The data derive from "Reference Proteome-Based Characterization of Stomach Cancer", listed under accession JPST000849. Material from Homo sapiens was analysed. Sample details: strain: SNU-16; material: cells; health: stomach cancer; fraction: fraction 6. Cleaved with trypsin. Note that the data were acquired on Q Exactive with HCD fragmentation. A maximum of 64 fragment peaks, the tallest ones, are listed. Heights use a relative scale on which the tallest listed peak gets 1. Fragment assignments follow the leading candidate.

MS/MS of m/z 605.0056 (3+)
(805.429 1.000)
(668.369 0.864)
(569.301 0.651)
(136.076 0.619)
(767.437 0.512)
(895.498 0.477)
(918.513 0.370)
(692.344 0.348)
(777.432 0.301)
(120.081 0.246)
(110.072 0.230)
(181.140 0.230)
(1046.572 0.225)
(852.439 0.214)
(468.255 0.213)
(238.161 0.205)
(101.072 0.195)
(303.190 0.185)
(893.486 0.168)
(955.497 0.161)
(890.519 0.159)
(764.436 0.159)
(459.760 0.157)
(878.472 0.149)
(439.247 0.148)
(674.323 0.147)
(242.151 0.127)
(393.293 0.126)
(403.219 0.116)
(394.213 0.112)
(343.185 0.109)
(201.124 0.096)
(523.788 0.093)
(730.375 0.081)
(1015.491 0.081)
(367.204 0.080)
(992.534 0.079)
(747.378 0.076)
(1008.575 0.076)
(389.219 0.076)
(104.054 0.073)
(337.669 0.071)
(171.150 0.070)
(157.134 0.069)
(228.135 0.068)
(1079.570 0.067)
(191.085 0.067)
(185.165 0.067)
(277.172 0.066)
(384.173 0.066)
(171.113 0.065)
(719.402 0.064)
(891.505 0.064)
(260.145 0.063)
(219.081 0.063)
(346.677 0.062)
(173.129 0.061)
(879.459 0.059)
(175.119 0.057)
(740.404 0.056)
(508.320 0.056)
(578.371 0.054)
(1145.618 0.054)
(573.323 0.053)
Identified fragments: 805.43: b8, 668.37: y6, 569.30: y5, 767.44: y7, 895.50: y8, 918.51: b9, 692.34: b7, 777.43: a8, 181.14: y1, 1046.57: b10, 468.26: y4, 238.16: y2, 101.07: imm(Q), 890.52: a9, 459.76: b9++, 878.47: y8-NH3, 439.25: y8-H2O++, 242.15: internal IQ, 403.22: b8++, 394.21: b8-H2O++, 201.12: internal SL, 523.79: b10++, 367.20: y3, 1008.58: y9, 337.67: b7-H2O++, 228.14: internal QV, 277.17: b2, 260.15: b2-NH3, 346.68: b7++, 173.13: internal SL-CO, 573.32: b11++
Likeliest peptide: NR[Label:13C(6)]PSSGSLIQVVTTEGR[Label:13C(6)]
Match confidence: 99%
PTMs: a heavy SILAC label on R2 and a heavy SILAC label on R17
Molecular formula: C62[13C]12H129N25O27
Calculated mass: 1811.9892 Da
Error: +3.2 ppm
Matched intensity: 66%
Backbone bonds with an ion: 11 of 16
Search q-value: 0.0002
From protein: Dihydropteridine reductase (QDPR, P09417)
Neutral mass: 1811.995 Da